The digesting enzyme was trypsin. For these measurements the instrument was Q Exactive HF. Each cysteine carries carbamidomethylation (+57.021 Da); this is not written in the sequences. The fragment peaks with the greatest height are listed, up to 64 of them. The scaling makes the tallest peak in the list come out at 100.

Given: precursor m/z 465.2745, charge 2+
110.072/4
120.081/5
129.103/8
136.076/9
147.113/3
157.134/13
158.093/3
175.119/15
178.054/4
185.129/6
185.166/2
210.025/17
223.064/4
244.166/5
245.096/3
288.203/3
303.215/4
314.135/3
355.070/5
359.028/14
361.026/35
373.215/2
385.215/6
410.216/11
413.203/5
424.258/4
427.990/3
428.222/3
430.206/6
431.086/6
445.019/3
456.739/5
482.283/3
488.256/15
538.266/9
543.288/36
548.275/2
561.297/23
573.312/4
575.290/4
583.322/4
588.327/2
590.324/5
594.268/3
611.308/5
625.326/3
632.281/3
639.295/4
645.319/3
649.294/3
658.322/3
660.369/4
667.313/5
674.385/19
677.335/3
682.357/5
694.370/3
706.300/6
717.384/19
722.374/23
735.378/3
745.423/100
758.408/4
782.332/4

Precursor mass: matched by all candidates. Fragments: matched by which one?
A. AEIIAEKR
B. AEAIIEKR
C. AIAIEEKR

AIAIEEKR, candidate C.

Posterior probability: 98%
Ions assigned:
175.119 y(1)
303.215 y(2)
561.297 y(4)
674.385 y(5)
745.423 y(6)
373.215 y(6)++
185.129 b(2)
158.093 y(1)-NH3
543.288 y(4)-H2O
157.134 a(2)